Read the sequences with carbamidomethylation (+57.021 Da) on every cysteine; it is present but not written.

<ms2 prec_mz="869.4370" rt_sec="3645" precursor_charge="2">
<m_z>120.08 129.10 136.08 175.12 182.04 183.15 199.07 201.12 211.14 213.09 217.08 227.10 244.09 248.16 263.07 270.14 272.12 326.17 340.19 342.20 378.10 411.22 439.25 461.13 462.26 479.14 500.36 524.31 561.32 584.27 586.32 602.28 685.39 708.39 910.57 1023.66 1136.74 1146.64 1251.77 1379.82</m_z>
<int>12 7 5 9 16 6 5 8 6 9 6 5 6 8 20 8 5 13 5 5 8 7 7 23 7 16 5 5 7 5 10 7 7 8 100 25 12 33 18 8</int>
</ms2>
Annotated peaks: y2+ = 248.16; y4+ = 462.26; y5+ = 561.32; y6+ = 708.39; y10+ = 1146.64; b2+ = 263.07; b3+ = 378.10; b4+ = 479.14; y1-H2O+ = 129.10; b2-CH4SO+ = 199.07; b4-H2O+ = 461.13; LPD internal = 326.17; DIL internal = 342.20; LPDI internal = 439.25; PDILF internal = 586.32; PDILFV internal = 685.39; immonium F = 120.08
Call: DM[Oxidation]DTLPDILFVVDTK
How sure: 0.99
Chemical formula: C77H124N16O27S | Theoretical neutral mass: 1736.8543 Da | Explained intensity: 41% | Backbone bonds with an ion: 8 of 14 | Source protein: Small ribosomal subunit protein uS2 (rpsB, B5Y8I9) | Protein positions: 153-167 | Neutral mass: 1736.859 Da

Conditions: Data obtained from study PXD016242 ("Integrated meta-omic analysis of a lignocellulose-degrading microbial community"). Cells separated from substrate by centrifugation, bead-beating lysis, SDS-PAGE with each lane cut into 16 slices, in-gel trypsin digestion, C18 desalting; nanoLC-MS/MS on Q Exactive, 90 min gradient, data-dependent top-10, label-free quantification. Experimental condition: organism: SEM1b microbial consortium (Ruminiclostridium thermocellum, Coprothermobacter proteolyticus, Methanothermobacter thermautotrophicus and others); material: cells from culture; medium: spruce cellulose medium; time: 13 h. Proteins were subjected to digestion with trypsin. Spectra were recorded on Q Exactive using HCD fragmentation.